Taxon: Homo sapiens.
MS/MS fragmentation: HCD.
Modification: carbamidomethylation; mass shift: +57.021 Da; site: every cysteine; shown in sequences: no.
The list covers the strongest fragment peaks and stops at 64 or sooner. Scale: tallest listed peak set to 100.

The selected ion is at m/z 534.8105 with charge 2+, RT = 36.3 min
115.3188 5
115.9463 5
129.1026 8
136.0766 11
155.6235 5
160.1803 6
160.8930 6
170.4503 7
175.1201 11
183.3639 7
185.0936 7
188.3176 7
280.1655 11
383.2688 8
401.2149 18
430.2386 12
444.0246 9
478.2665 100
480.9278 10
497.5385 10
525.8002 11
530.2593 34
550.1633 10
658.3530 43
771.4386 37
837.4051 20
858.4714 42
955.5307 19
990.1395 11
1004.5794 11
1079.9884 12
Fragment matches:
175.1201,y1 +R
401.2149,y3 +PE
530.2593,y4 +E
658.3530,y5 +K
771.4386,y6 +I
858.4714,y7 +S
955.5307,y8 +P
478.2665,y8^2
280.1655,b3-H2O
525.8002,precursor-H2O^2
185.0936,int. PS
Leading candidate: LPSIKEPER 99%
Chemical formula: C47H81N13O15 | Matched intensity: 65% | Cleavages seen: 7 of 8 | Protein's organism: Homo sapiens | Measured neutral mass: 1067.606 Da